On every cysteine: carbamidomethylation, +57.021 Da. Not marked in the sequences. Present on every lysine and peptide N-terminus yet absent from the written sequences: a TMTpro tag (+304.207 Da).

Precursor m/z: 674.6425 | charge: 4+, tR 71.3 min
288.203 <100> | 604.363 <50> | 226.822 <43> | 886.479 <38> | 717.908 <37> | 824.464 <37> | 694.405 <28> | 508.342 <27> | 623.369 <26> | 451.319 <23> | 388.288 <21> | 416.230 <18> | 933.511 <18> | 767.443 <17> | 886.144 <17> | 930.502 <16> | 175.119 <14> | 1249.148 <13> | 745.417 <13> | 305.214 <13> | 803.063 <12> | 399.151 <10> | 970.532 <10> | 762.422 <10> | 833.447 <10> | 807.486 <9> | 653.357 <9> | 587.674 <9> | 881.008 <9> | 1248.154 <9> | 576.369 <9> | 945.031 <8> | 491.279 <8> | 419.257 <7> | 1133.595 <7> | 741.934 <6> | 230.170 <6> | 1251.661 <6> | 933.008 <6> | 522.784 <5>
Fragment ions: 604.363 is b3; 717.908 is b8 2+; 824.464 is b10 2+; 694.405 is y4; 508.342 is y2; 623.369 is y3; 451.319 is y1; 767.443 is b9 2+; 305.214 is whole tag; 399.151 is int. PDAD; 807.486 is y5; 881.008 is b11 2+; 576.369 is a3; 945.031 is b12 2+; 491.279 is b2
Matches:
1) T[Formyl]GIPDADKVNIQIADGK (85%)
Theoretical neutral mass: 2694.5374 Da
Backbone bonds with an ion: 11 of 16
Precursor neutral mass: 2694.541 Da

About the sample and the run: The peptides come from proteins digested with trypsin. The instrument in this experiment was Orbitrap Fusion Lumos.